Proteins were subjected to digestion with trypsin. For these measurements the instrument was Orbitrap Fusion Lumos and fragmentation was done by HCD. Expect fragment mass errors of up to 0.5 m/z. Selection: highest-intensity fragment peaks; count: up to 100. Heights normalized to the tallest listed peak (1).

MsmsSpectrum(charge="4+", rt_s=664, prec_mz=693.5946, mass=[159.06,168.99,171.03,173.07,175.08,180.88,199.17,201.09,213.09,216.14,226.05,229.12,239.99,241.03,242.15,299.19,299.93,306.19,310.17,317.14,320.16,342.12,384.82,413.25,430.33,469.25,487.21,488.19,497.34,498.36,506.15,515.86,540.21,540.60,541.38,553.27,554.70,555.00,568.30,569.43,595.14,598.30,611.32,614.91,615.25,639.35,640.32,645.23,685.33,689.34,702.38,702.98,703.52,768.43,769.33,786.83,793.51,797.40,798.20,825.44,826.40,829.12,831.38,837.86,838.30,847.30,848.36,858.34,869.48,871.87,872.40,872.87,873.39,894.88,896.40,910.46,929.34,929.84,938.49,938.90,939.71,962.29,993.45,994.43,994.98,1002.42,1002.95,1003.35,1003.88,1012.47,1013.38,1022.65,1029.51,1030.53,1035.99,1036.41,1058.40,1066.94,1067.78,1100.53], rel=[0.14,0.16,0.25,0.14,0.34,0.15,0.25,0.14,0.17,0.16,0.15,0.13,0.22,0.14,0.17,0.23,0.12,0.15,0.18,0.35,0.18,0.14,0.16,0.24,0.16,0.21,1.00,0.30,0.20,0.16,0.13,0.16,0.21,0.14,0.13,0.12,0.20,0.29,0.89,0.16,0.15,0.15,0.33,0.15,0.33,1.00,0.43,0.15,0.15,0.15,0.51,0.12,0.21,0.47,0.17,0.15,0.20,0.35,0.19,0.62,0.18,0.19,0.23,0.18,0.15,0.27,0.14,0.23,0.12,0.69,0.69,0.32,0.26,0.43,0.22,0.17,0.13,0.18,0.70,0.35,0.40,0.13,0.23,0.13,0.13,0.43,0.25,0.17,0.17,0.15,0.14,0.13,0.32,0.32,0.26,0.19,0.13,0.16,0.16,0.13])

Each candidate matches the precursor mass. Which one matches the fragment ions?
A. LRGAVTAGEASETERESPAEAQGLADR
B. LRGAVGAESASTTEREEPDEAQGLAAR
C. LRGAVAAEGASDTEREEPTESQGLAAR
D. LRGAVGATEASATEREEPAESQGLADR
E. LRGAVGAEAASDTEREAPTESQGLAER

C: LRGAVAAEGASDTEREEPTESQGLAAR.

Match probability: 99%
Fragment ions: {"y1 +R": 175.08, "y3 +AA": 317.14, "y4 +L": 430.33, "y5 +G": 487.21, "y6 +Q": 615.25, "y7 +S": 702.38, "y8 +E": 831.38, "y10 +PT": 1029.51, "y14++": 786.83, "y16++ +DT": 894.88, "y17++ +S": 938.49, "y19++ +GA": 1002.42, "y20++ +E": 1066.94, "b5": 497.34, "b6 +A": 568.30, "b7 +A": 639.35, "b7++": 320.16, "b8 +E": 768.43, "b8++": 384.82, "b9 +G": 825.44, "b10 +A": 896.40, "b17++": 872.40, "y2-NH3": 229.12, "y6-NH3": 598.30, "y7-NH3": 685.33, "y10-NH3": 1012.47, "b3-NH3": 310.17, "a2": 242.15, "a3 or y3-H2O": 299.19, "y4-NH3 or b9++": 413.25, "y5-H2O or a5": 469.25, "y5 isotope": 488.19, "b6 isotope": 569.43, "b7 isotope": 640.32, "b8 isotope": 769.33, "b9 isotope": 826.40}